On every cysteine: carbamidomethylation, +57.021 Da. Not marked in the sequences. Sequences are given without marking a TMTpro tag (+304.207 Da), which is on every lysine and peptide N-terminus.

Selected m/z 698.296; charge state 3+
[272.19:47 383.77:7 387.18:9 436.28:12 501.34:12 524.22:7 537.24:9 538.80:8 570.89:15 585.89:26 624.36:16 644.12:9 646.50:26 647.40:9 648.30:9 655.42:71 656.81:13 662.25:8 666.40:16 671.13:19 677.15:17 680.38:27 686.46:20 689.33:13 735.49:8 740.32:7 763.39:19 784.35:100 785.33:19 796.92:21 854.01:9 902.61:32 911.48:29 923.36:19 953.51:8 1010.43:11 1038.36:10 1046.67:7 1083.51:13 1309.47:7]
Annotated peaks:
y2: 272.19
y3: 387.18
y4: 501.34
y5: 648.30
y6: 763.39
y7: 923.36
y8: 1010.43
y11: 1309.47
y11++: 655.42
y12++: 735.49
b1: 436.28
b2: 537.24
b3: 624.36
b4: 784.35
b7: 1083.51
b8++: 585.89
b11++: 796.92
b12++: 854.01
b13++: 911.48
y11-H2O++: 646.50
b9-H2O++: 656.81
b13-H2O++: 902.61
b4 isotope: 785.33
Suggested sequence: MTSCPSDSCDFNDPR (99%)
Mods: only the fixed ones; Molecular formula: C77[13C]7H130N22[15N]2O32S3; Matched intensity: 72%; Bond coverage: 11 of 14; Observed mass: 2091.866 Da; Order not shown by the fragments: P5-D7, P14-R15

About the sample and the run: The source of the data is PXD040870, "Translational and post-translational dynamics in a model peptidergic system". The sample is from Rattus norvegicus. The sample: strain: Sprague Dawley; material: supraoptic nucleus (neuronal cell bodies); group: treatments mixed within TMT plex: control and 48 h water deprivation; fraction: 12. Digestion enzyme: trypsin. Precursors were fragmented using CID; instrument: Orbitrap Fusion Lumos. Fragment masses are of low resolution, good to about 0.5 m/z.